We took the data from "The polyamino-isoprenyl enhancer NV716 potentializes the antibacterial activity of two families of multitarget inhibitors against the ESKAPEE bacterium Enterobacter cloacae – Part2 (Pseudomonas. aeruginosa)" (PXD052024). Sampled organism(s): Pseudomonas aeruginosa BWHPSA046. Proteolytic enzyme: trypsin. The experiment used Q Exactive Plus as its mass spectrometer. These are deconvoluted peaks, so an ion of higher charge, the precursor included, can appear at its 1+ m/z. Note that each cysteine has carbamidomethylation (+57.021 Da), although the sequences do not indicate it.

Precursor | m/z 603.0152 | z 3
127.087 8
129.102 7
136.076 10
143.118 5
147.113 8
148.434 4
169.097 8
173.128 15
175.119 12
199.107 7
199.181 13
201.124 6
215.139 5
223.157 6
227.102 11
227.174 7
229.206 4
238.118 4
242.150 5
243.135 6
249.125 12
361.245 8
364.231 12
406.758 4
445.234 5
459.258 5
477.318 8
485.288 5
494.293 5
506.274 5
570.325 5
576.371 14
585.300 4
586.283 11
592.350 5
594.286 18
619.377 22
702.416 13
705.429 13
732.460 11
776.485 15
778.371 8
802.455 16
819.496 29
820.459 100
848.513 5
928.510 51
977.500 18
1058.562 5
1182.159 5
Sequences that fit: {"IIHIDIDPASISK[Carbamyl]TIK": "high"}
Formula: C81H139N21O25
Calculated monoisotopic mass: 1806.0251 Da
Matched intensity: 50%
Observed mass: 1806.024 Da
Order not fixed by the main ion series: S12-K13, T14-I15
Annotation: {"129.102": "y_1-H2O+", "147.113": "y_1+", "169.097": "internal-PA", "173.128": "internal-SI-CO", "199.181": "a_2+", "201.124": "internal-SI", "215.139": "internal-TI", "227.174": "b_2+", "361.245": "y_3+", "364.231": "b_3+", "459.258": "b_8++", "477.318": "b_4+", "485.288": "y_9-H2O++", "494.293": "y_9++", "592.350": "b_5+", "619.377": "y_5+", "705.429": "b_6+", "732.460": "y_6+", "819.496": "y_7+", "820.459": "b_7+"}